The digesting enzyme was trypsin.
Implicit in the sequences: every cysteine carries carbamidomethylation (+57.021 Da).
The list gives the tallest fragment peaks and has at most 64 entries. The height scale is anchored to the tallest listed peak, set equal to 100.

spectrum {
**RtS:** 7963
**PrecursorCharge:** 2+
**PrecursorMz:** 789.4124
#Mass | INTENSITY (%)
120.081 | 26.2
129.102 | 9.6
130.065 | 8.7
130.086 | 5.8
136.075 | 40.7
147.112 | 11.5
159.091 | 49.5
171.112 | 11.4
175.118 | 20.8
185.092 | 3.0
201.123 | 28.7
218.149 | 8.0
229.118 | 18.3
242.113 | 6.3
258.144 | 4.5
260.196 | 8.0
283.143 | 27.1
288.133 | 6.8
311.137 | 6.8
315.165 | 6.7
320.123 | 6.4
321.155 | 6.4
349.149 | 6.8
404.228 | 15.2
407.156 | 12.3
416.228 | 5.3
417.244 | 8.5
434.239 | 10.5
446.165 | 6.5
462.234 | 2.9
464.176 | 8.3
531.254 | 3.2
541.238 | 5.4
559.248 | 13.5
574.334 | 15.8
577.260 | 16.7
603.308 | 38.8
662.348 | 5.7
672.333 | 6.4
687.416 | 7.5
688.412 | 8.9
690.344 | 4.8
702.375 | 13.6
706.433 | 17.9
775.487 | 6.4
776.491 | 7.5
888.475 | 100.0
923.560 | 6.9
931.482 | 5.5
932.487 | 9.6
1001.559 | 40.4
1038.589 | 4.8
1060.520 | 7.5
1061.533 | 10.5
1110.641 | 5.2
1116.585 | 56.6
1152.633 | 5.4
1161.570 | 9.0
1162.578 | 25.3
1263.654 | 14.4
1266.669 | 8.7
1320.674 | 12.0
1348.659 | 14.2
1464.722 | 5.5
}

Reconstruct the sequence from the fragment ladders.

The precursor has m/z 789.4124 and charge 2+, which gives a neutral mass of 1576.810 Da.

From a start of water plus a proton (19.018), the y ions read from the C-terminal end:
y1 175.118: +156.100 = R
y3 417.244: +242.126 = a gap, perhaps E + L/I, or K + N
y? 603.308: +186.064 = a gap, perhaps W, or A + D, or E + G
y? 702.375: +99.067 = V
y? 888.475: +186.100 = a gap, perhaps S + V
y? 1001.559: +113.084 = L/I
y? 1116.585: +115.026 = D
y? 1263.654: +147.069 = F
y? 1320.674: +57.020 = G
y? 1464.722: +144.048 = a gap, perhaps G + S
The whole peptide (MH+) lies 113.10 above the last y ion, matching L/I

From the N-terminus, the b series, with one proton (1.007) as its origin:
b2 171.112: +170.105 = a gap, perhaps A + V, or G + L/I
b3 258.144: +87.032 = S
b4 315.165: +57.021 = G
b5 462.234: +147.069 = F
b6 577.260: +115.026 = D
b7 690.344: +113.084 = L/I
b? 1161.570: +471.226 = an unresolved gap
Step from the last b ion to MH+ less water: 398.24 = an unresolved gap

Across the two ladders, b 171.112 to the complement of y 1464.722: 57.01 = G

Reading, N- to C-terminus: LGSGFDL{186.100}V{186.064}{242.126}R (unresolved stretches are given as masses). Leu and Ile weigh the same, so both are written L.

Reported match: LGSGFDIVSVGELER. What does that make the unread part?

VS weighs 186.100, for the gap of 186.100.
GE weighs 186.064, for the gap of 186.064.
LE weighs 242.127, for the gap of 242.126.
The peptide's calculated mass is 1576.810 Da.

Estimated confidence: 0.99
Peak assignments: 120.081 [F immonium] | 171.112 [b2] | 175.118 [y1] | 201.123 [int(DI-CO)] | 229.118 [int(DI)] | 258.144 [b3] | 315.165 [b4] | 320.123 [int(GFD)] | 349.149 [int(GSGF)] | 407.156 [int(SGFD)] | 417.244 [y3] | 434.239 [a5] | 462.234 [b5] | 559.248 [b6-H2O] | 577.260 [b6] | 603.308 [y5] | 662.348 [a7] | 672.333 [b7-H2O] | 690.344 [b7] | 702.375 [y6] | 888.475 [y8] | 1001.559 [y9] | 1116.585 [y10] | 1161.570 [b12] | 1263.654 [y11] | 1320.674 [y12] | 1464.722 [y14]